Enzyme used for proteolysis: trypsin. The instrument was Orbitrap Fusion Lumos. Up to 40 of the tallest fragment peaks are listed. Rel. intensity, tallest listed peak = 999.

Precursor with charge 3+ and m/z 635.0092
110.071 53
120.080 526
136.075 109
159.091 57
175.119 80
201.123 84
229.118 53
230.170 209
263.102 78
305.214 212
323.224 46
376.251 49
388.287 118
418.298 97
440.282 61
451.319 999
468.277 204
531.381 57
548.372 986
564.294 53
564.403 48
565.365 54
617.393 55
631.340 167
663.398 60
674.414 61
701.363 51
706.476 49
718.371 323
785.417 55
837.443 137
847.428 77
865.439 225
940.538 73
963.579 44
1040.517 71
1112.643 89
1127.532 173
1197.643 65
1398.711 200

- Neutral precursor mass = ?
  The m/z less the proton mass (1.00728), all multiplied by 3, is 1902.006 Da.

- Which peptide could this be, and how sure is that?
  [TMTpro]-YYSFFDLDPK[TMTpro] - 99%

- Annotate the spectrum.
  120.080 is Imm-F, 136.075 is Imm-Y, 201.123 is internal-DL-CO, 229.118 is internal-DL, 263.102 is internal-FD, 305.214 is whole tag, 440.282 is a1, 451.319 is y1, 468.277 is b1, 548.372 is y2, 631.340 is b2, 663.398 is y3, 718.371 is b3, 837.443 is a4, 847.428 is b4-H2O, 865.439 is b4, 1127.532 is b6